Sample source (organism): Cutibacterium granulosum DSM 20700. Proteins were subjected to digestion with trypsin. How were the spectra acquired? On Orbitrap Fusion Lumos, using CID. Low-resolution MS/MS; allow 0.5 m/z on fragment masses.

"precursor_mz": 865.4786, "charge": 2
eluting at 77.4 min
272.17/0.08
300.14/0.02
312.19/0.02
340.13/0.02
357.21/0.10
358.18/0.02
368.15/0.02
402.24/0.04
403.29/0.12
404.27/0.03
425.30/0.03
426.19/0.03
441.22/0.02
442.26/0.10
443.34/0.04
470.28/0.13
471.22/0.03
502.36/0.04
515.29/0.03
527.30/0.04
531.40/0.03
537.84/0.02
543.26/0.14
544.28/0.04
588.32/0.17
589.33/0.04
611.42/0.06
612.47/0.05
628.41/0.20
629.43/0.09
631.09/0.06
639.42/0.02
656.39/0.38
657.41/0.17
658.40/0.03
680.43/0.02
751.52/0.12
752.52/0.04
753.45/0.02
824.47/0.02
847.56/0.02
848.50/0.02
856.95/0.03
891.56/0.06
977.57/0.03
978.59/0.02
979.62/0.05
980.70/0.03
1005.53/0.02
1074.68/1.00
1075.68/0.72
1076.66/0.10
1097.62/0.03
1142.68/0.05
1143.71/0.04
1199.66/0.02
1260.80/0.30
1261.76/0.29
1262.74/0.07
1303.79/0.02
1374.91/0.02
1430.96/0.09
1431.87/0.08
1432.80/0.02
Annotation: a2 272.17, b2 300.14, b3 357.21, b3 13C 358.18, y3 402.24, a4 442.26, b4 470.28, b4 13C 471.22, y4 531.40, y9++ 537.84, y5 588.32, y5 13C 589.33, a5 628.41, y10++ 631.09, b5 656.39, b5 13C 657.41, y6 751.52, y6 13C 752.52, y7-NH3 847.56, b7-H2O 848.50, y8 977.57, y8 13C 978.59, b8 979.62, b8 13C 980.70, y9 1074.68, y9 13C 1075.68, b9 1142.68, b9 13C 1143.71, b10 1199.66, y10 1260.80, y10 13C 1261.76, y12 1430.96, y12 13C 1431.87
Candidate peptides:
- WIGLWPILYGEQVR | very high, 99%
Modifications: none
Formula: C85H124N20O19
Monoisotopic mass: 1728.9352 Da
Error: +4.3 ppm
Explained intensity: 78%
Bonds covered: 9 of 13
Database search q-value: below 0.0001
Observed mass: 1728.943 Da
Residues the ladder does not order: W1-I2, Q12-R14